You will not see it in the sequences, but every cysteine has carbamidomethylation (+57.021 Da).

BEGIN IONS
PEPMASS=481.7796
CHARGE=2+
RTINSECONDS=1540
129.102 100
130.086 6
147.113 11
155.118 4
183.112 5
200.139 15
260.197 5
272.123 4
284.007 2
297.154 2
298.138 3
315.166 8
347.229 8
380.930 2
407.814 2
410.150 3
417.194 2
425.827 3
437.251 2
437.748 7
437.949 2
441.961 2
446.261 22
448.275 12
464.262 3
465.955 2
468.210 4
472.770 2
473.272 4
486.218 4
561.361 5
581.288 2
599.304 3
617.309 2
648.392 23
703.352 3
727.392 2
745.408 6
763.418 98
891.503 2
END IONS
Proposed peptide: AKDSITSLK (prob. 99%)
Elemental formula: C41H75N11O15
Precursor mass error: +0.2 ppm
Share of listed intensity explained: 86%
Protein: Testis-specific serine kinase substrate (TSKS, Q9UJT2)
Protein positions: 143-151
Organism: Homo sapiens
Measured neutral mass: 961.545 Da
Order taken from the database: none
Fragment assignments: [(129.102, "y1-H2O"), (763.418, "y7"), (648.392, "y6"), (446.261, "y8²⁺"), (200.139, "b2"), (448.275, "y4"), (147.113, "y1"), (347.229, "y3"), (315.166, "b3"), (437.748, "y8-NH3²⁺"), (745.408, "y7-H2O"), (130.086, "y1-NH3"), (561.361, "y5"), (260.197, "y2"), (183.112, "b2-NH3"), (599.304, "b6-NH3"), (298.138, "b3-NH3"), (472.770, "precursor-H2O²⁺"), (297.154, "b3-H2O"), (437.251, "y8-H2O²⁺")]

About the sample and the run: The sample originates from Homo sapiens. Proteins were proteolysed with trypsin. Fragmentation was done with HCD.